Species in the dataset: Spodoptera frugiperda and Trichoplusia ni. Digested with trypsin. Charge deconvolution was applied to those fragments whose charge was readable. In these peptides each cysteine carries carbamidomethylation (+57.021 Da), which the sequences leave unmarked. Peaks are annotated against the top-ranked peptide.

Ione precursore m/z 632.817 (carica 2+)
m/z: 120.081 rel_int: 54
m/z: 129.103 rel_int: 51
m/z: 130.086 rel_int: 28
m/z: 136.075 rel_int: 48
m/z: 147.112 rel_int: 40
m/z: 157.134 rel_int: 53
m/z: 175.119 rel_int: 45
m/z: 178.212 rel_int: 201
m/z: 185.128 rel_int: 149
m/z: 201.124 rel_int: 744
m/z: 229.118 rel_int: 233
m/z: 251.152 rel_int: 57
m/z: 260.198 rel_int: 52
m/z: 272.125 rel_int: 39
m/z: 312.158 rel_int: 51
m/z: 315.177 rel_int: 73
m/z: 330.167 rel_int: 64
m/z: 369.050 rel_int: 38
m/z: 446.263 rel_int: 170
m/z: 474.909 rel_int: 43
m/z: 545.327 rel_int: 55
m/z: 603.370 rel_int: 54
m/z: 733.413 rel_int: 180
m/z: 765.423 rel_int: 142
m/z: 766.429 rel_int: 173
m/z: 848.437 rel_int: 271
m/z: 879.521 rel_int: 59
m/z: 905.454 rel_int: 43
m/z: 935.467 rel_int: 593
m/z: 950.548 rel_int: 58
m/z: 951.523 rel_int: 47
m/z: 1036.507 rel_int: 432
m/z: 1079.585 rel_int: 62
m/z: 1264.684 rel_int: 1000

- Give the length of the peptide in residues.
  Residue count: 12.

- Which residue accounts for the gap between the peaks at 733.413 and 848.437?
  That is a gap of 115.024, so it matches aspartate (D) (residue mass 115.027).

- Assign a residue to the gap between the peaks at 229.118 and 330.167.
  Observed difference: 101.049. Matching residue: threonine (T). Residue mass: 101.048.

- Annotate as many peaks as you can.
  201.124 = a2; 935.467 = y9; 1036.507 = y10; 848.437 = y8; 229.118 = b2; 733.413 = y7; 446.263 = y4; 315.177 = y6-NH3++; 330.167 = b3; 545.327 = y5; 260.198 = y2; 129.103 = y1-H2O; 312.158 = b3-H2O; 147.112 = y1; 130.086 = y1-NH3

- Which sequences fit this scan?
  DLTSDSTVGELK
Chance of being right: 99%

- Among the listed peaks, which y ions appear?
  y1, y2, y4, y5, y7, y8, y9 and y10.

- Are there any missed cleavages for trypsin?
  No missed sites.